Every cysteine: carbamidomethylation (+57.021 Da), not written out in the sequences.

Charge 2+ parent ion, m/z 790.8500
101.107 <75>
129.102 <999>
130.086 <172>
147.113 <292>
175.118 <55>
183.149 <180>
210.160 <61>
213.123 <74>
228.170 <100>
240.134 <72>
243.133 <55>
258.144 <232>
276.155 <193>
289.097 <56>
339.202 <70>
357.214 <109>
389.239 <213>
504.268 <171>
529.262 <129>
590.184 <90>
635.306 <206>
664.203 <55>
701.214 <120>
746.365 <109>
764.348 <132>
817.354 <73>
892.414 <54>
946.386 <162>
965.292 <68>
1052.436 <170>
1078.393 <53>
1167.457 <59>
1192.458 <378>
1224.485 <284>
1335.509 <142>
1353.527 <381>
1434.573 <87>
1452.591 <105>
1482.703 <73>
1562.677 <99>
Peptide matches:
1) KVEGDCQEMDLEK, very strong
Mods: only the fixed ones
Calculated monoisotopic mass: 1579.6858 Da
Bonds covered: 12 of 12
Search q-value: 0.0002
Assigned peaks: y(1)-H2O (129.102) | y(11) (1353.527) | b(10) (1192.458) | y(1) (147.113) | y(10) (1224.485) | y(2)-H2O (258.144) | y(3) (389.239) | y(5) (635.306) | y(2) (276.155) | y(1)-NH3 (130.086) | y(4) (504.268) | y(8) (1052.436) | b(8) (946.386) | y(11)-H2O (1335.509) | y(6) (764.348) | b(5) (529.262) | b(3) (357.214) | y(12) (1452.591) | b(2) (228.170) | b(12) (1434.573) | a(1) (101.107) | b(7) (817.354) | b(3)-H2O (339.202) | b(2)-H2O (210.160) | y(9) (1167.457) | internal CQ (289.097) | internal LE (243.133) | y(7) (892.414)

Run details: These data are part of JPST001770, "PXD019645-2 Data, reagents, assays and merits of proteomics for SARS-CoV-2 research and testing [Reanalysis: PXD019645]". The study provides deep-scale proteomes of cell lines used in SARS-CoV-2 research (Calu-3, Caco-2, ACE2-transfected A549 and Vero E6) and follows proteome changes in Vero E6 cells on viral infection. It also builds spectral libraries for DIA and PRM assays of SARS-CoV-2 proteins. enzyme=trypsin. Acquired on Orbitrap Fusion Lumos.